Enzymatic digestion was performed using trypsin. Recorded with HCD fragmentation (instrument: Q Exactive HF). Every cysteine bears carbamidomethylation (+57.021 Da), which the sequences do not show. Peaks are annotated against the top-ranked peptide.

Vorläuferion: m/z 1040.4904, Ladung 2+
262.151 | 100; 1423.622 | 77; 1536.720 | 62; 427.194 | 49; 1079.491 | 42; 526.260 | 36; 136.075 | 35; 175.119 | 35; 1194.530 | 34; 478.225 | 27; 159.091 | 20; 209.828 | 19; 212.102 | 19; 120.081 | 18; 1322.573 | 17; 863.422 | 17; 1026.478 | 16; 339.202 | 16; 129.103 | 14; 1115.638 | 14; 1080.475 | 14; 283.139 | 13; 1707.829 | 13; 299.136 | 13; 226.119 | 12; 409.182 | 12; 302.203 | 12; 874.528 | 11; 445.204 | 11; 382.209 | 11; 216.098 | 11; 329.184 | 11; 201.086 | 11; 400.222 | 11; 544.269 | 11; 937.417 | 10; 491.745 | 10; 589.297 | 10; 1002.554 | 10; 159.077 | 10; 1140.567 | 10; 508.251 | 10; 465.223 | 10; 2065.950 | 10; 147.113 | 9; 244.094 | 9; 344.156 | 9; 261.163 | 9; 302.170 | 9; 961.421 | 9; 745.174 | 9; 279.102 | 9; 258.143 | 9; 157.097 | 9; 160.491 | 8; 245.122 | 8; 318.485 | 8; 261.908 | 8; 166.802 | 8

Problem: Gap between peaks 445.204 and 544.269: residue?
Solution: Between the peaks lies a gap of 99.065, matching valine (V), for which the residue mass is 99.068.

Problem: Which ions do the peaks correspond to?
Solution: 175.12 (y1+), 262.15 (y2+), 478.23 (y4+), 937.42 (y7+), 1079.49 (y9+), 1194.53 (y10+), 1322.57 (y11+), 1423.62 (y12+), 1536.72 (y13+), 216.10 (b3+), 445.20 (b6+), 544.27 (b7+), 245.12 (y2-NH3+), 427.19 (b6-H2O+), 526.26 (b7-H2O+), 159.08 (internal-SA), 244.09 (internal-QD), 329.18 (internal-GTAV), 159.09 (imm(W))

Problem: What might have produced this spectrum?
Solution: GSAGTAVITQDAACLWTDSR (prob. 0.98)

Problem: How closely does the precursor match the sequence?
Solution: The calculated value is m/z 1040.4918, and the resulting error is -1.4 ppm.

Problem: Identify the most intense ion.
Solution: At m/z 262.151: y2+, corresponding to the last 2 residues (SR), charge 1+.